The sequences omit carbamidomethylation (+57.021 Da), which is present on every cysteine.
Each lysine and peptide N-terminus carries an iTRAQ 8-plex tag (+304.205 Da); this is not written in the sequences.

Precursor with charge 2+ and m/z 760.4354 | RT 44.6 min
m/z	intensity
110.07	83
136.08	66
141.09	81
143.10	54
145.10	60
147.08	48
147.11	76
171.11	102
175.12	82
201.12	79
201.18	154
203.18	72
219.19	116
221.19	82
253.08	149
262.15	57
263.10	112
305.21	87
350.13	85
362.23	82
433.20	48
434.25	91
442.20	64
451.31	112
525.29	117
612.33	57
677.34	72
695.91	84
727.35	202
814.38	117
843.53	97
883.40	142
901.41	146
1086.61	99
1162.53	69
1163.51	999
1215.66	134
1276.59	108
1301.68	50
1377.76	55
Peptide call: EQDILISIRE, probability 60%
Observed mass: 1518.856 Da
Labelled peaks: y7 at 843.53; y9 at 1086.61; b1 at 434.25; b3 at 677.34

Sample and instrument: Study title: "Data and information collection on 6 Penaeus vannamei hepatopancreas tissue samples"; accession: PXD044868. The material is from Penaeus vannamei. Experimental condition: material: hepatopancreas; treatment: white spot syndrome virus infection; time: 12 h post infection. The protease used was trypsin. The peptides were measured on Q Exactive HF.